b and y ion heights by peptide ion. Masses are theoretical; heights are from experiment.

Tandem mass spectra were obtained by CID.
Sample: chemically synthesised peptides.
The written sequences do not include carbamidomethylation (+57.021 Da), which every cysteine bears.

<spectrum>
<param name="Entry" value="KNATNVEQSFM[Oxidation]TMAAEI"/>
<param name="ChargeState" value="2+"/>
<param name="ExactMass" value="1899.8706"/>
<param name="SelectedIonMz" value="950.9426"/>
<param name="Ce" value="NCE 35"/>
<ms2>
  <ion mz="314.182" intensity="1" assignment="b3"/>
  <ion mz="332.182" intensity="1" assignment="y3"/>
  <ion mz="403.219" intensity="4" assignment="y4"/>
  <ion mz="486.741" intensity="1" assignment="b9^2"/>
  <ion mz="529.273" intensity="2" assignment="b5"/>
  <ion mz="534.259" intensity="2" assignment="y5"/>
  <ion mz="628.341" intensity="17" assignment="b6"/>
  <ion mz="633.793" intensity="3" assignment="b11^2"/>
  <ion mz="635.307" intensity="5" assignment="y6"/>
  <ion mz="684.317" intensity="2" assignment="b12^2"/>
  <ion mz="749.837" intensity="4" assignment="b13^2"/>
  <ion mz="757.384" intensity="16" assignment="b7"/>
  <ion mz="782.342" intensity="5" assignment="y7"/>
  <ion mz="785.355" intensity="16" assignment="b14^2"/>
  <ion mz="820.874" intensity="30" assignment="b15^2"/>
  <ion mz="885.442" intensity="100" assignment="b8"/>
  <ion mz="929.411" intensity="6" assignment="y8"/>
  <ion mz="972.474" intensity="8" assignment="b9"/>
  <ion mz="1016.443" intensity="4" assignment="y9"/>
  <ion mz="1119.543" intensity="12" assignment="b10"/>
  <ion mz="1144.501" intensity="8" assignment="y10"/>
  <ion mz="1266.578" intensity="11" assignment="b11"/>
  <ion mz="1273.544" intensity="12" assignment="y11"/>
  <ion mz="1367.626" intensity="7" assignment="b12"/>
  <ion mz="1372.612" intensity="2" assignment="y12"/>
  <ion mz="1498.667" intensity="19" assignment="b13"/>
  <ion mz="1569.704" intensity="9" assignment="b14"/>
  <ion mz="1587.703" intensity="1" assignment="y14"/>
  <ion mz="1640.741" intensity="5" assignment="b15"/>
</ms2>
</spectrum>

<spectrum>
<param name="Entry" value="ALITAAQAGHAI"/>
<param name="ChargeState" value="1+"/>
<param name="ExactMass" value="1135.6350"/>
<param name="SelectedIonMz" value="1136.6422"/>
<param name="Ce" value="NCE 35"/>
<ms2>
  <ion mz="468.257" intensity="3" assignment="y5"/>
  <ion mz="541.334" intensity="2" assignment="b6"/>
  <ion mz="596.315" intensity="2" assignment="y6"/>
  <ion mz="667.352" intensity="8" assignment="y7"/>
  <ion mz="669.393" intensity="3" assignment="b7"/>
  <ion mz="738.389" intensity="5" assignment="y8"/>
  <ion mz="740.430" intensity="9" assignment="b8"/>
  <ion mz="797.452" intensity="5" assignment="b9"/>
  <ion mz="839.437" intensity="3" assignment="y9"/>
  <ion mz="934.510" intensity="63" assignment="b10"/>
  <ion mz="952.521" intensity="2" assignment="y10"/>
  <ion mz="1005.548" intensity="100" assignment="b11"/>
</ms2>
</spectrum>

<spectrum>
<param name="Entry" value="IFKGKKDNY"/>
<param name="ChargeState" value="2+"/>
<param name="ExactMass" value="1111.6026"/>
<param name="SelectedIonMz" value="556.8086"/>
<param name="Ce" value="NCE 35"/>
<ms2>
  <ion mz="261.160" intensity="16" assignment="b2"/>
  <ion mz="287.689" intensity="2" assignment="b5^2"/>
  <ion mz="296.124" intensity="6" assignment="y2"/>
  <ion mz="389.255" intensity="6" assignment="b3"/>
  <ion mz="409.250" intensity="15" assignment="b7^2"/>
  <ion mz="411.151" intensity="3" assignment="y3"/>
  <ion mz="426.732" intensity="100" assignment="y7^2"/>
  <ion mz="446.276" intensity="5" assignment="b4"/>
  <ion mz="466.272" intensity="40" assignment="b8^2"/>
  <ion mz="500.267" intensity="95" assignment="y8^2"/>
  <ion mz="539.246" intensity="61" assignment="y4"/>
  <ion mz="574.371" intensity="12" assignment="b5"/>
  <ion mz="667.341" intensity="4" assignment="y5"/>
  <ion mz="702.466" intensity="10" assignment="b6"/>
  <ion mz="724.362" intensity="94" assignment="y6"/>
  <ion mz="817.493" intensity="15" assignment="b7"/>
  <ion mz="852.457" intensity="70" assignment="y7"/>
  <ion mz="931.536" intensity="2" assignment="b8"/>
  <ion mz="999.526" intensity="5" assignment="y8"/>
</ms2>
</spectrum>

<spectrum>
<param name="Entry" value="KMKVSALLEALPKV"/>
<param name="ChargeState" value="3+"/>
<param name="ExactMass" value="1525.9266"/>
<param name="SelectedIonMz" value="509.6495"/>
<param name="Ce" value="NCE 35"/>
<ms2>
  <ion mz="246.181" intensity="3" assignment="y2"/>
  <ion mz="260.143" intensity="2" assignment="b2"/>
  <ion mz="343.234" intensity="25" assignment="y3"/>
  <ion mz="379.733" intensity="7" assignment="b7^2"/>
  <ion mz="385.245" intensity="8" assignment="y7^2"/>
  <ion mz="388.238" intensity="1" assignment="b3"/>
  <ion mz="436.275" intensity="10" assignment="b8^2"/>
  <ion mz="441.787" intensity="3" assignment="y8^2"/>
  <ion mz="456.318" intensity="10" assignment="y4"/>
  <ion mz="477.305" intensity="6" assignment="y9^2"/>
  <ion mz="487.306" intensity="7" assignment="b4"/>
  <ion mz="500.797" intensity="7" assignment="b9^2"/>
  <ion mz="527.355" intensity="25" assignment="y5"/>
  <ion mz="536.315" intensity="12" assignment="b10^2"/>
  <ion mz="570.355" intensity="2" assignment="y11^2"/>
  <ion mz="574.338" intensity="2" assignment="b5"/>
  <ion mz="592.857" intensity="11" assignment="b11^2"/>
  <ion mz="634.403" intensity="1" assignment="y12^2"/>
  <ion mz="641.384" intensity="4" assignment="b12^2"/>
  <ion mz="645.375" intensity="3" assignment="b6"/>
  <ion mz="656.398" intensity="32" assignment="y6"/>
  <ion mz="699.923" intensity="6" assignment="y13^2"/>
  <ion mz="705.431" intensity="100" assignment="b13^2"/>
  <ion mz="758.459" intensity="12" assignment="b7"/>
  <ion mz="769.482" intensity="10" assignment="y7"/>
  <ion mz="871.543" intensity="4" assignment="b8"/>
</ms2>
</spectrum>

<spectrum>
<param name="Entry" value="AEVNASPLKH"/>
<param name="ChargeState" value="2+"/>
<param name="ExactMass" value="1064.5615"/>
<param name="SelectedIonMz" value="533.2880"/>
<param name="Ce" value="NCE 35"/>
<ms2>
  <ion mz="156.077" intensity="6" assignment="y1"/>
  <ion mz="201.087" intensity="22" assignment="b2"/>
  <ion mz="284.172" intensity="3" assignment="y2"/>
  <ion mz="291.174" intensity="1" assignment="y5^2"/>
  <ion mz="300.155" intensity="6" assignment="b3"/>
  <ion mz="326.692" intensity="1" assignment="y6^2"/>
  <ion mz="383.714" intensity="14" assignment="y7^2"/>
  <ion mz="397.256" intensity="6" assignment="y3"/>
  <ion mz="414.198" intensity="6" assignment="b4"/>
  <ion mz="433.248" intensity="100" assignment="y8^2"/>
  <ion mz="455.753" intensity="1" assignment="b9^2"/>
  <ion mz="485.235" intensity="14" assignment="b5"/>
  <ion mz="494.309" intensity="28" assignment="y4"/>
  <ion mz="497.769" intensity="13" assignment="y9^2"/>
  <ion mz="572.267" intensity="4" assignment="b6"/>
  <ion mz="581.341" intensity="26" assignment="y5"/>
  <ion mz="652.378" intensity="19" assignment="y6"/>
  <ion mz="766.421" intensity="33" assignment="y7"/>
  <ion mz="782.404" intensity="5" assignment="b8"/>
  <ion mz="865.489" intensity="14" assignment="y8"/>
  <ion mz="910.499" intensity="12" assignment="b9"/>
</ms2>
</spectrum>

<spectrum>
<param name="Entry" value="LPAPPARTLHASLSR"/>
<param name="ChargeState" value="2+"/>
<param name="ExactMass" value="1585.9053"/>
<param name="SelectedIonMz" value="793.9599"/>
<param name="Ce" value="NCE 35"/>
<ms2>
  <ion mz="262.151" intensity="1" assignment="y2"/>
  <ion mz="282.181" intensity="4" assignment="b3"/>
  <ion mz="375.235" intensity="3" assignment="y3"/>
  <ion mz="379.234" intensity="3" assignment="b4"/>
  <ion mz="392.227" intensity="3" assignment="y7^2"/>
  <ion mz="462.267" intensity="6" assignment="y4"/>
  <ion mz="476.287" intensity="3" assignment="b5"/>
  <ion mz="520.802" intensity="3" assignment="y9^2"/>
  <ion mz="527.811" intensity="6" assignment="b10^2"/>
  <ion mz="533.304" intensity="14" assignment="y5"/>
  <ion mz="547.324" intensity="3" assignment="b6"/>
  <ion mz="556.320" intensity="3" assignment="y10^2"/>
  <ion mz="563.330" intensity="8" assignment="b11^2"/>
  <ion mz="604.847" intensity="6" assignment="y11^2"/>
  <ion mz="606.846" intensity="18" assignment="b12^2"/>
  <ion mz="653.373" intensity="100" assignment="y12^2"/>
  <ion mz="663.388" intensity="8" assignment="b13^2"/>
  <ion mz="670.363" intensity="13" assignment="y6"/>
  <ion mz="688.891" intensity="24" assignment="y13^2"/>
  <ion mz="703.425" intensity="12" assignment="b7"/>
  <ion mz="706.904" intensity="15" assignment="b14^2"/>
  <ion mz="737.418" intensity="22" assignment="y14^2"/>
  <ion mz="783.447" intensity="12" assignment="y7"/>
  <ion mz="804.473" intensity="3" assignment="b8"/>
  <ion mz="884.495" intensity="22" assignment="y8"/>
  <ion mz="917.557" intensity="10" assignment="b9"/>
  <ion mz="1040.596" intensity="3" assignment="y9"/>
  <ion mz="1054.616" intensity="13" assignment="b10"/>
  <ion mz="1125.653" intensity="10" assignment="b11"/>
  <ion mz="1208.686" intensity="3" assignment="y11"/>
  <ion mz="1212.685" intensity="3" assignment="b12"/>
  <ion mz="1305.739" intensity="4" assignment="y12"/>
  <ion mz="1325.769" intensity="3" assignment="b13"/>
  <ion mz="1376.776" intensity="1" assignment="y13"/>
  <ion mz="1412.801" intensity="10" assignment="b14"/>
</ms2>
</spectrum>